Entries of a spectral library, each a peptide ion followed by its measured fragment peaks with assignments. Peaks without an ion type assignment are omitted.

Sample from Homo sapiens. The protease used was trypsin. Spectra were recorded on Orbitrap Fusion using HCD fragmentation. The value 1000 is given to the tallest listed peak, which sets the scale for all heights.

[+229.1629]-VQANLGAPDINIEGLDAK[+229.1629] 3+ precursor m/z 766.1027
[883.52,1000] = b7
[213.09,696] = internal PD
[447.31,613] = y2
[812.48,565] = b6
[732.44,498] = y5
[562.34,403] = y3
[861.48,399] = y6
[642.38,377] = b4
[376.27,360] = y1
[440.21,344] = internal PDIN
[230.17,275] = tag ion
[1095.60,264] = b9
[855.52,245] = a7
[755.46,220] = b5
[457.29,139] = b2
[326.17,126] = internal PDI
[200.14,119] = internal NL-CO
[228.13,118] = internal NL
[675.42,102] = y4
[528.33,100] = b3
[329.24,99] = b1
[843.48,93] = y6-H2O
[185.09,88] = internal PD-CO
[553.30,77] = internal PDINI
[727.46,71] = a5
[974.57,69] = y7
[1322.72,68] = b11
[1088.61,54] = y8
[601.35,51] = y9^2+
[301.24,50] = a1
Conf.: 0.99

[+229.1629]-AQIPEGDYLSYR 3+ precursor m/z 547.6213
[429.27,1000] = b2
[136.08,382] = Y immonium
[542.35,353] = b3
[230.17,288] = tag ion
[301.21,288] = b1
[701.36,260] = y5
[514.36,232] = a3
[401.27,191] = a2
[873.41,188] = y7
[1002.45,164] = y8
[425.21,164] = y3
[175.12,158] = y1
[227.10,143] = internal PE
[199.11,125] = internal PE-CO
[538.30,125] = y4
[1099.49,108] = y9
[984.44,92] = y8-H2O
[399.15,79] = internal PEGD
[273.21,68] = a1
[321.16,65] = y2-NH3
[158.09,61] = y1-NH3
[408.19,61] = y3-NH3
[622.38,58] = b4-NH3
[940.49,46] = b7
Conf.: 0.99

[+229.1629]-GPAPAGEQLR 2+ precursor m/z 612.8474
[175.12,1000] = y1
[230.17,861] = tag ion
[455.28,861] = b3
[938.50,731] = y9
[809.43,689] = b7
[287.19,653] = b1
[770.41,524] = y7
[680.39,439] = b6
[427.29,438] = a3
[937.49,393] = b8
[416.26,382] = y3
[158.09,369] = y1-NH3
[623.37,366] = b5
[781.43,342] = a7
[259.20,317] = a1
[753.39,197] = y7-NH3
[271.18,173] = y2-NH3
[355.16,168] = internal PAGE
[288.20,151] = y2
[187.07,143] = internal GE
[909.50,142] = a8
[384.24,133] = b2
[483.22,126] = internal PAGEQ
[595.37,108] = a5
[226.12,108] = internal PAG
[169.10,105] = internal PA
[399.23,102] = y3-NH3
[602.33,97] = y5
[315.13,95] = internal GEQ
Conf.: 0.99

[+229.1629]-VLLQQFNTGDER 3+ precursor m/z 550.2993
[442.32,1000] = b2
[120.08,961] = F immonium
[230.17,701] = tag ion
[555.41,677] = b3
[304.16,620] = y2
[329.24,465] = b1
[175.12,383] = y1
[683.46,307] = b4
[691.30,215] = y6
[838.36,139] = y7
[301.24,128] = a1
[577.26,124] = y5
[811.52,118] = b5
[158.09,107] = y1-NH3
[674.28,98] = y6-NH3
[216.10,89] = internal NT
[476.21,84] = y4
[966.42,67] = y8
[527.41,63] = a3
[949.40,57] = y8-NH3
[242.15,56] = internal LQ
Conf.: 0.99

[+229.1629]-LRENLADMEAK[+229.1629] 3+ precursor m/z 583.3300
[230.17,1000] = tag ion
[521.30,957] = b7^2+
[376.27,560] = y1
[447.31,482] = y2
[707.39,367] = y4
[725.41,309] = b4-NH3
[576.36,283] = y3
[1041.59,215] = b7
[651.34,174] = b9^2+
[343.25,163] = b1
[371.72,135] = b4^2+
[611.37,110] = b3-NH3
[463.78,108] = b6^2+
[315.26,102] = a1
[893.46,100] = y6
[558.35,88] = y3-H2O
Conf.: 0.99

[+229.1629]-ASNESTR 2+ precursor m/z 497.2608
[175.12,1000] = y1
[230.17,551] = tag ion
[631.32,501] = b4
[718.36,377] = b5
[502.29,337] = b3
[158.09,330] = y1-NH3
[363.20,307] = y3
[488.75,233] = prec-NH3^2+
[301.21,224] = b1
[693.32,217] = y6
[346.17,179] = y3-NH3
[603.33,166] = a4
[259.14,159] = y2-NH3
Conf.: 0.95